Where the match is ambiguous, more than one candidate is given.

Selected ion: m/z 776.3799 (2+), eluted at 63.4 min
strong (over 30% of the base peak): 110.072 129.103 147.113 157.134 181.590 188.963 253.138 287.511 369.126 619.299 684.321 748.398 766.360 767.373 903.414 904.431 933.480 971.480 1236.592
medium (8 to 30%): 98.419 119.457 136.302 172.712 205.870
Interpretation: ALMGLYHGQVLC(cys)K, 0.90
PTMs: cysteinylation on C12
Elemental formula: C67H110N18O18S3
Precursor mass error: +2.9 ppm
Explained intensity: 55%
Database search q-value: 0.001
Protein match: Trifunctional enzyme subunit alpha, mitochondrial (HADHA, P40939)
Residues: 338-350
Species: Homo sapiens
Neutral mass: 1550.745 Da
Assigned peaks: 766.36 y6, 903.41 y7, 369.13 y2, 971.48 b9, 157.13 a2, 129.10 y1-H2O, 684.32 y11²⁺, 1236.59 y10, 767.37 p-H2O²⁺, 147.11 y1, 110.07 immonium H

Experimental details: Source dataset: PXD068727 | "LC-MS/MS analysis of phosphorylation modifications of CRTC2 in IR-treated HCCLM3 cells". The sample analysed here came from Homo sapiens. Digestion of the proteins employed trypsin. Note that the data were acquired on Orbitrap Eclipse with HCD fragmentation.